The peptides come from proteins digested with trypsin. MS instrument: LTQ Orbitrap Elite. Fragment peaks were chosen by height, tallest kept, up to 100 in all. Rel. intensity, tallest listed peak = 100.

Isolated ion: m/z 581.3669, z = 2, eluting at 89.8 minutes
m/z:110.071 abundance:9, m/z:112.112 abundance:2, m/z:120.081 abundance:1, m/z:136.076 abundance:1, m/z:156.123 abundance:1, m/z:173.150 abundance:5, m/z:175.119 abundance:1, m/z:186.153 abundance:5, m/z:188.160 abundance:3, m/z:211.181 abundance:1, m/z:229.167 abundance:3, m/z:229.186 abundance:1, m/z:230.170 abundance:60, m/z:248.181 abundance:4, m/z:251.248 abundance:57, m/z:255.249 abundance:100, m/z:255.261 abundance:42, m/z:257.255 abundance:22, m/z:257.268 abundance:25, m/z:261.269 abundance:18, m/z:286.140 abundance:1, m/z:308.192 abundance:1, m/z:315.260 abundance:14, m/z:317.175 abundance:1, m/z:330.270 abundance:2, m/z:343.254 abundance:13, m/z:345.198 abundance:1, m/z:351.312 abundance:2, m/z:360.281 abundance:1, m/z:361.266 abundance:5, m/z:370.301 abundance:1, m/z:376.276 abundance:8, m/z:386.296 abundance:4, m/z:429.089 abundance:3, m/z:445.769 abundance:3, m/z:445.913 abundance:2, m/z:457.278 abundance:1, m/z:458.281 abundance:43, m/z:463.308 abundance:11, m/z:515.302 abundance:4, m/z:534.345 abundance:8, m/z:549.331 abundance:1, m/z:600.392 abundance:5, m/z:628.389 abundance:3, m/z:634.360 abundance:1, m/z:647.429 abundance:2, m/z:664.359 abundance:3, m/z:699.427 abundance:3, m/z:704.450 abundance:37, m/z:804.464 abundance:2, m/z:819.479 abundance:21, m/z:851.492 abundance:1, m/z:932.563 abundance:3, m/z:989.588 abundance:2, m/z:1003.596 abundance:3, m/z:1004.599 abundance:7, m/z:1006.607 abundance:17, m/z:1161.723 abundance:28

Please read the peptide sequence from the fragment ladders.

Precursor record: m/z 581.3669 | charge 2+ | neutral mass 1160.719 Da.

y series, C-terminal residue first, counted from water plus a proton (19.018):
y1 376.276: +357.258 = K(+229.16)
y2 463.308: +87.032 = S
y3 534.345: +71.037 = A
y4 647.429: +113.084 = L/I
y5 704.450: +57.021 = G
y6 819.479: +115.029 = perhaps D
Going from the last y ion to the whole peptide (MH+): 342.25 = L/I with the terminal +229.16

Start at 1.007 (a proton) and follow the b series from the N-terminus:
b1 343.254: +342.247 = L/I with the terminal +229.16
b2 458.281: +115.027 = perhaps D
b3 515.302: +57.021 = G
b4 628.389: +113.087 = L/I
b5 699.427: +71.038 = A
From the final b ion to the whole peptide (MH+ minus water): 444.29 = a gap that could be K(+229.16) + S

The steps fix (+229.16)-L{115.027}GLASK(+229.16), where a mass stands for residues that they leave open. Each L may be isoleucine.

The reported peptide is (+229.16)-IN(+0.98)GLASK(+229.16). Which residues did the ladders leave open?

115.027 Da is N(+0.98), whose residues add up to 115.027.
Peptide mass: 1160.717 Da (calculated).

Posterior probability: 0.99
Fragment ions:
  376.276 y1
  463.308 y2
  534.345 y3
  647.429 y4
  704.450 y5
  819.479 y6
  343.254 b1
  458.281 b2
  515.302 b3
  628.389 b4
  699.427 b5
  315.260 a1
  600.392 a4
  1161.723 precursor
  286.140 int. N(+0.98)GL
  230.170 cleaved tag